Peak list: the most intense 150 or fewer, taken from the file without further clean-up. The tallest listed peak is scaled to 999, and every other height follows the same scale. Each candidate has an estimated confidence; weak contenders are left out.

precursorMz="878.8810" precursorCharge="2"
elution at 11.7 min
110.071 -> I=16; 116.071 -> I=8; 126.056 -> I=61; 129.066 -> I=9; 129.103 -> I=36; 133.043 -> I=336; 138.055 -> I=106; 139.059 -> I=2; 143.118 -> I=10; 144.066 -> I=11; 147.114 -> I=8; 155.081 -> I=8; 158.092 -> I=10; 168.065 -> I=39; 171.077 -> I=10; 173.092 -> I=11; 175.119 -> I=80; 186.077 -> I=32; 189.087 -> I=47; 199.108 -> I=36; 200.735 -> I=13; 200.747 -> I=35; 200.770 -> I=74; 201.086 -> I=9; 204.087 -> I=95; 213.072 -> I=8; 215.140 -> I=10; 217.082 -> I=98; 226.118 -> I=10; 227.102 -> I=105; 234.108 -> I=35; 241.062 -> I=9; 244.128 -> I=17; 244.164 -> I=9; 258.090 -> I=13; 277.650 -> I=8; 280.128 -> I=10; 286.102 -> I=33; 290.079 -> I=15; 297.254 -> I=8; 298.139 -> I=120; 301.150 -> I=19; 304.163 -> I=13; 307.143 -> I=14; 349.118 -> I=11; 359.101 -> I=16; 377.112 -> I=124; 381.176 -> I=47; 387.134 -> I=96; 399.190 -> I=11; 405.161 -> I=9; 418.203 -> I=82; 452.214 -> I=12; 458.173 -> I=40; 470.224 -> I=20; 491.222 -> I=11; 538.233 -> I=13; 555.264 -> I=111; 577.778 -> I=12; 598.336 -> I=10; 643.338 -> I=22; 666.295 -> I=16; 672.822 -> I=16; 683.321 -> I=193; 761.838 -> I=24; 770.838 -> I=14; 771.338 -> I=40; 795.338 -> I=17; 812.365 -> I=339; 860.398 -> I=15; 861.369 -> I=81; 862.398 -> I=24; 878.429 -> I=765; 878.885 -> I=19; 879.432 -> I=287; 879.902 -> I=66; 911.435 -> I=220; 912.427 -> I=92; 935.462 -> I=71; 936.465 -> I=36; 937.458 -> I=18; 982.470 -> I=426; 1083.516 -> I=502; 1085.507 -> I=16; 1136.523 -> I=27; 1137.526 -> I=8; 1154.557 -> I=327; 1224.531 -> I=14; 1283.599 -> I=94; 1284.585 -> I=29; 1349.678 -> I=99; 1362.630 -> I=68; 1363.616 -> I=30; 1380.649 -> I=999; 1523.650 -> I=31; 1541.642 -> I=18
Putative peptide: SEC[+57.0215]PEATAVEQHNER 99%
Chemical formula: C69H109N23O29S | Backbone bonds with an ion: 13 of 14 | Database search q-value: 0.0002 | Protein: Apolipophorins (LOC408961, A0A7M7SQ18) | Protein's organism: Apis mellifera | Precursor neutral mass: 1755.747 Da | Residues whose order the peaks leave open: S1-E2
Peak identities: 110.071 immonium H, 133.043 immonium C(cam), 155.081 internal-AT-H2O, 158.092 y1-NH3, 173.092 internal-AT, 175.119 y1, 189.087 a2, 199.108 internal-PE-CO, 201.086 internal-EA, 217.082 b2, 226.118 internal-ATA-H2O, 227.102 internal-PE, 244.128 internal-ATA, 258.090 internal-C[+57.0215]P, 280.128 internal-PEA-H2O, 290.079 internal-EC[+57.0215], 298.139 internal-PEA, 304.163 y2, 349.118 a3, 359.101 b3-H2O, 377.112 b3, 387.134 internal-EC[+57.0215]P, 399.190 internal-PEAT, 418.203 y3, 458.173 internal-C[+57.0215]PEA, 470.224 internal-PEATA, 538.233 y4-NH3, 555.264 y4, 577.778 y10^2, 666.295 y5-NH3, 683.321 y5, 761.838 y13-H2O^2, 770.838 y13^2, 795.338 y6-NH3, 812.365 y6, 878.885 precursor^2, 911.435 y7, 982.470 y8, 1083.516 y9, 1154.557 y10, 1283.599 y11, 1362.630 y12-H2O, 1363.616 y12-NH3, 1380.649 y12, 1523.650 y13-NH3

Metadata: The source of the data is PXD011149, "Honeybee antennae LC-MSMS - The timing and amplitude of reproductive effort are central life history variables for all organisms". Derived from Apis mellifera. The study asks why honey bees selected for royal jelly production raise far more queens, focusing on sensory differences in nurse bees. Antennal proteomes of nurse bees from unselected Italian bees and royal jelly bees (3 colonies each) were compared by label-free quantification. Digested with trypsin. The instrument in this experiment was Q Exactive.